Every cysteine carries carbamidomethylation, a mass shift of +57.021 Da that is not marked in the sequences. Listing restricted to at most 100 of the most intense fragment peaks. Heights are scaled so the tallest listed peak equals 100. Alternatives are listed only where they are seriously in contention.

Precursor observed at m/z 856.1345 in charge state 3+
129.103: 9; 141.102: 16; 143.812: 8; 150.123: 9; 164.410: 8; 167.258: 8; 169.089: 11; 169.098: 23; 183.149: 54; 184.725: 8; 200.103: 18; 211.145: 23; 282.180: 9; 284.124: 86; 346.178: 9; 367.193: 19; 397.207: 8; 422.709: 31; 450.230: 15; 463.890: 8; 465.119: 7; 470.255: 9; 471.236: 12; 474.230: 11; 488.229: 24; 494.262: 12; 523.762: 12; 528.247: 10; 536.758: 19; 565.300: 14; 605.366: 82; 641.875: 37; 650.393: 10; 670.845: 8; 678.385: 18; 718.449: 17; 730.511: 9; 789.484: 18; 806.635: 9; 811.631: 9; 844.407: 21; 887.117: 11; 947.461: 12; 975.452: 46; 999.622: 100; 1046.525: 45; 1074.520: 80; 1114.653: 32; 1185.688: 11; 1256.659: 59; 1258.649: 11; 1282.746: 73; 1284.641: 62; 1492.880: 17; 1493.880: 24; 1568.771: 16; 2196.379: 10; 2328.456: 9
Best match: AQSCRLQMVPIPADPLALPFTLK (near certain, 99%)
Mods: only the fixed ones
Matched intensity: 70%
Cleavages seen: 11 of 22
Source protein: GATOR complex protein DEPDC5 isoform X1 (LOC113504386, A0A7E5WNV1)
Protein's organism: Trichoplusia ni
Measured neutral mass: 2565.382 Da
Stretches of unproven order: A1-Q2, S3-Q7, P10-I11, P15-L16, P19-K23
Annotation: {"y1-H2O": 129.103, "internal PA-CO": 141.102, "internal PA": 169.098, "internal PI-CO": 183.149, "b2": 200.103, "internal PI": 211.145, "internal IPA": 282.180, "internal PAD": 284.124, "internal PFT": 346.178, "internal IPAD": 397.207, "b7(2+)": 422.709, "b8(2+)": 488.229, "internal PIPAD": 494.262, "internal PADPLA": 565.300, "y5": 605.366, "y12(2+)": 641.875, "y6": 718.449, "y7": 789.484, "b7": 844.407, "a8": 947.461, "b8": 975.452, "y9": 999.622, "a9": 1046.525, "b9": 1074.520, "y10": 1114.653, "y11": 1185.688, "y12": 1282.746, "y14": 1492.880, "y14+i": 1493.880}

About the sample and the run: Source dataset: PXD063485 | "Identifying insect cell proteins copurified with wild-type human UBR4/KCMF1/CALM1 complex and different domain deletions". The sample is from Trichoplusia ni. Sample details: strain: High Five cells; material: purified recombinant human UBR4/KCMF1/CALM1 complex with copurified insect proteins; extract: HisTrap affinity and size-exclusion purification. Enzymatic digestion was performed using trypsin. Fragmentation was carried out by HCD, with Orbitrap Exploris 480 as the instrument.